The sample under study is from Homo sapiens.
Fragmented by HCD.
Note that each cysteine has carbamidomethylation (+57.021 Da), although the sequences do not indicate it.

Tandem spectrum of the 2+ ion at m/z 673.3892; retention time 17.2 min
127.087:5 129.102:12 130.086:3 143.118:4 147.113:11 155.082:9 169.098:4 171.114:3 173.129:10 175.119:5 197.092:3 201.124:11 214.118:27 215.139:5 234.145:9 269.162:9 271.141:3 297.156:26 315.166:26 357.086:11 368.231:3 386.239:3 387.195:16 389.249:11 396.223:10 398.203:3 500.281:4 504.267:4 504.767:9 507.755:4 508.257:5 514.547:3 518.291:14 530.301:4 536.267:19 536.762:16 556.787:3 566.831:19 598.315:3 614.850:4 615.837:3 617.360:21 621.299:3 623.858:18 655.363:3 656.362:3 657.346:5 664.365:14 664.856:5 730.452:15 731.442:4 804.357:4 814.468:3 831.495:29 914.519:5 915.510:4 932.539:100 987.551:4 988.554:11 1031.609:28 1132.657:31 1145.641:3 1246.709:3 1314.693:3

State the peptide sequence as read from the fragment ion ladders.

Precursor: m/z 673.3892; charge: 2+; neutral mass: 1344.764 Da.

The y series is read from the C-terminus and starts from water plus a proton (19.018):
y1 147.113: +128.095 = K
y3 389.249: +242.136 = a gap (could be E + L/I, or K + N, in either order)
y4 518.291: +129.042 = E
y5 617.360: +99.069 = V
y6 730.452: +113.092 = L/I
y7 831.495: +101.043 = T
y8 932.539: +101.044 = T
y9 1031.609: +99.070 = V
y10 1132.657: +101.048 = T
y11 1246.709: +114.052 = N
Remainder from the last y ion to MH+: 99.06 = V

b series read N-terminus first; origin at a proton (1.007):
b2 214.118: +213.111 = a gap (could be G + R, or N + V, in either order)
b3 315.166: +101.048 = T

These steps get as far as VNTVTTLVE{242.136}K, leaving the gaps open. Mass does not tell L from I, so L stands for either.

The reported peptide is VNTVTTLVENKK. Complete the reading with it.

242.136 = NK (calculated 242.138)
Whole peptide: calculated 1344.761 Da, measured 1344.764.

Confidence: 99%
Assigned peaks: y1 +K at 147.11 | y3 +NK at 389.25 | y4 +E at 518.29 | y5 +V at 617.36 | y6 +L at 730.45 | y7 +T at 831.50 | y8 +T at 932.54 | y9 +V at 1031.61 | y10 +T at 1132.66 | y10++ at 566.83 | y11 +N at 1246.71 | y11++ at 623.86 | b2 +VN at 214.12 | b3 +T at 315.17 | y1-H2O at 129.10 | y1-NH3 at 130.09 | y4-H2O at 500.28 | y7-NH3 at 814.47 | y8-H2O at 914.52 | y8-NH3 at 915.51 | y11-H2O++ at 614.85 | b2-NH3 at 197.09 | b3-H2O at 297.16 | b4-H2O at 396.22 | b6-H2O at 598.32 | int. TV-CO at 173.13 | int. TV at 201.12 | int. TL at 215.14